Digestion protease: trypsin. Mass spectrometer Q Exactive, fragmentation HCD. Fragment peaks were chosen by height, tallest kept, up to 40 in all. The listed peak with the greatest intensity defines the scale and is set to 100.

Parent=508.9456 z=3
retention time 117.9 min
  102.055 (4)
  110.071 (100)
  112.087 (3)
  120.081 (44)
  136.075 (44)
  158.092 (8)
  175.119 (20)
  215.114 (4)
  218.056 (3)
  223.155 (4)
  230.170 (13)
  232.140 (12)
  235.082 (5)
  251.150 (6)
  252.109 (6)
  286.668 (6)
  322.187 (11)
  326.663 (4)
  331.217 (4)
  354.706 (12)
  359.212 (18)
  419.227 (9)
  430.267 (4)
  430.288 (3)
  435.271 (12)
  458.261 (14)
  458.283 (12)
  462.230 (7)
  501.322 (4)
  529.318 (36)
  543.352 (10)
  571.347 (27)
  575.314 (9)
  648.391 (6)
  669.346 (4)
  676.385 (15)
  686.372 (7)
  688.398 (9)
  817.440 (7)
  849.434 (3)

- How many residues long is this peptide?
  It has 10 residues.

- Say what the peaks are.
  102.055 imm E
110.071 imm H
112.087 imm R-NH3
120.081 imm F
136.075 imm Y
158.092 y1-NH3
175.119 y1
223.155 internal-HL-CO
230.170 whole tag
251.150 internal-HL
252.109 internal-NH
286.668 y4^2
322.187 y2
331.217 a1
359.212 b1
430.288 a2
435.271 y3
458.283 b2
501.322 a3
529.318 b3
648.391 a4
669.346 y5-NH3
676.385 b4
686.372 y5
849.434 y6

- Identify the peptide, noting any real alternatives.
  (tmt)-EVAFYNHLFR
Probability: 0.90
Next best: none in contention

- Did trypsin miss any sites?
  No, none.

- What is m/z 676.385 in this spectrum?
  The ion b4 accounts for m/z 676.385: the first 4 residues (EVAF), charge 1+.